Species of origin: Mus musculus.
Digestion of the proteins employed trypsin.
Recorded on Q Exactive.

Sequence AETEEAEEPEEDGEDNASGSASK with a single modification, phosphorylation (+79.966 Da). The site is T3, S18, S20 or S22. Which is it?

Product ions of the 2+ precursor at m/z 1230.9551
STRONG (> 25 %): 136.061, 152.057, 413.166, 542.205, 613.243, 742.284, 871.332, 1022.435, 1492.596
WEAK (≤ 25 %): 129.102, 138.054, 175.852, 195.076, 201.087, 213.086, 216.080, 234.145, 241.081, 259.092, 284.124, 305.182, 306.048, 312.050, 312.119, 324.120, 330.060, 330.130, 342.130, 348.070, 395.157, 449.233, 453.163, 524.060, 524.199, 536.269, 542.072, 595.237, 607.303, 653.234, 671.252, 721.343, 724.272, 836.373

The site is T3, and the peptide is written AET[Phospho]EEAEEPEEDGEDNASGSASK. On the basis of y6 at 536.269, y11 at 1022.435 and y15 at 1492.596, the site that fits is T3, not S18. Ion evidence (y6 at 536.269, y11 at 1022.435 and y15 at 1492.596) fits T3, not S20. Ion(s) y6 at 536.269, y11 at 1022.435 and y15 at 1492.596: match for T3, no match for S22.

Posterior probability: 99%
Ions assigned:
129.102: y1-H2O
201.087: b2
234.145: y2
241.081: int(EE-H2O)
259.092: int(EE)
284.124: b3-H3PO4
305.182: y3
312.119: int(EEA-H2O)
330.130: int(EEA)
413.166: b4-H3PO4
449.233: y5
536.269: y6
542.205: b5-H3PO4
607.303: y7
613.243: b6-H3PO4
721.343: y8
742.284: b7-H3PO4
836.373: y9
871.332: b8-H3PO4
1022.435: y11
1492.596: y15